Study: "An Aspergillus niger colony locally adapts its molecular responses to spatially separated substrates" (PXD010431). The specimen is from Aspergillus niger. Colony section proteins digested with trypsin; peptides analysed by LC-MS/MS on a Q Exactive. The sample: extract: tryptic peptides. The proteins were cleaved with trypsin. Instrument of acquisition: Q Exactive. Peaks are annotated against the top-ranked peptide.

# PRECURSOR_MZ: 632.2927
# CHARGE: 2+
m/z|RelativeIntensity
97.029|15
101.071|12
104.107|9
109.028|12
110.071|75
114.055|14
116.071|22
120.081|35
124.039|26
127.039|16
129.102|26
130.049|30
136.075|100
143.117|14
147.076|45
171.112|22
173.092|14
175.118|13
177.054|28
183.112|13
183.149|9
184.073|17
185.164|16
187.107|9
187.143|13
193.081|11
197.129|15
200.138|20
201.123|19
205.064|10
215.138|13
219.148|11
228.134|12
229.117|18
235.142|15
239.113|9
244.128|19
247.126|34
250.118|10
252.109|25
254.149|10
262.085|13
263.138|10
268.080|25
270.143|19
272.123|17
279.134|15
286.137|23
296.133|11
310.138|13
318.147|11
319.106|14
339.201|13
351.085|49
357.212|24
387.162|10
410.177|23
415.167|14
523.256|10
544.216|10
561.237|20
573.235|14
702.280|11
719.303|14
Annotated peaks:
147.076,y1 +Q
310.138,y2 +Y
561.237,y4 +HN
719.303,y6 +GT
171.112,b2 +LG
318.147,b3 +M(ox)
130.049,y1-NH3
544.216,y4-NH3
702.280,y6-NH3
254.149,b3-CH4SO
415.167,b4-NH3
143.117,a2
296.133,int GTH
319.106,int GM(ox)N
410.177,int GTHN
101.071,Q immonium
110.071,H immonium
136.075,Y immonium
Proposed sequence: LGM(ox)NLGTHNYQ
Estimated confidence: 0.99
Modifications: oxidation on M3; Molecular formula: C53H82N16O18S; Calculated monoisotopic mass: 1262.5714 Da; Bond coverage: 6 of 10; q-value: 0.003; Measured neutral mass: 1262.571 Da; Order not fixed by the main ion series: L1-G2, N4-L5, G6-T7, H8-N9